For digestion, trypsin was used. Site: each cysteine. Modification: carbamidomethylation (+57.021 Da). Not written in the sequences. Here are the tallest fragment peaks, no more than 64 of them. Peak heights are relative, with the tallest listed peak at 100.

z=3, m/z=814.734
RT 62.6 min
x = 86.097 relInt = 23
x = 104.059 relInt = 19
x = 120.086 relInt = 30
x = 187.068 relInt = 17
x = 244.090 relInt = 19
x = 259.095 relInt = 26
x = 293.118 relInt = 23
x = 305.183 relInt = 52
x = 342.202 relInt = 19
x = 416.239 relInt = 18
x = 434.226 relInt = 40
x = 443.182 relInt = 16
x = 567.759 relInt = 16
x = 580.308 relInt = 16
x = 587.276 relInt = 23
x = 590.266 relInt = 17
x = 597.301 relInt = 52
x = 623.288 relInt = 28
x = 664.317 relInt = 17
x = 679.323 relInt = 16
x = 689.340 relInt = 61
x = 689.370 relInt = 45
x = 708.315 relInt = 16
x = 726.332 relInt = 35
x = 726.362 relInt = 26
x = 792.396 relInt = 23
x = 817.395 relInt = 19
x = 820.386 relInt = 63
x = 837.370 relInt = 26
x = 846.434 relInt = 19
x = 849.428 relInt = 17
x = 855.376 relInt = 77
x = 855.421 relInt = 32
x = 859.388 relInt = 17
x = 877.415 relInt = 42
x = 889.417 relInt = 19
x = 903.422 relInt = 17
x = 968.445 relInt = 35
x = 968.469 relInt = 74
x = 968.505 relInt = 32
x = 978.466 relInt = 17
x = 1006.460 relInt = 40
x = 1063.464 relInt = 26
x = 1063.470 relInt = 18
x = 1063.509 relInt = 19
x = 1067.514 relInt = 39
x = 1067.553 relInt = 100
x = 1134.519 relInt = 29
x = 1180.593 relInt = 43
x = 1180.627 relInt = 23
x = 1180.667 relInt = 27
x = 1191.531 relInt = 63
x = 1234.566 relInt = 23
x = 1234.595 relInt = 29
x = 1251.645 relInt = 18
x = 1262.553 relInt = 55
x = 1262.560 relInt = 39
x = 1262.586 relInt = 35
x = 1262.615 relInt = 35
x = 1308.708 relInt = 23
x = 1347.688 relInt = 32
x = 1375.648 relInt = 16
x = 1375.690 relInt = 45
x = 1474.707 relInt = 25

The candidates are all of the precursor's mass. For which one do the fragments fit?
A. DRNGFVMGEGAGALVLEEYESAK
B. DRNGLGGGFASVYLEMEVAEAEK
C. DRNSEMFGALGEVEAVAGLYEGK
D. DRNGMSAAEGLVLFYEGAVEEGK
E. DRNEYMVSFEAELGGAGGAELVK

A; DRNGFVMGEGAGALVLEEYESAK. Matched b and y ions: 20 for A, 0 for B, 0 for C, 2 for D and 0 for E.

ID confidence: confident
Assignments: 86.097 imm. L/I; 259.095 int EE; 305.183 y3+; 342.202 int VLE; 434.226 y4+; 567.759 b11++; 590.266 b5+; 679.323 b14-H2O++; 689.340 b6+; 708.315 y6-H2O+; 726.332 y6+; 820.386 b7+; 837.370 y7-H2O+; 855.376 y7+; 859.388 b8-H2O+; 877.415 b8+; 968.445 y8+; 1006.460 b9+; 1063.464 b10+; 1067.514 y9+; 1134.519 b11+; 1180.593 y10+; 1191.531 b12+; 1234.566 a13+; 1251.645 y11+; 1262.560 b13+; 1375.648 b14+; 1474.707 b15+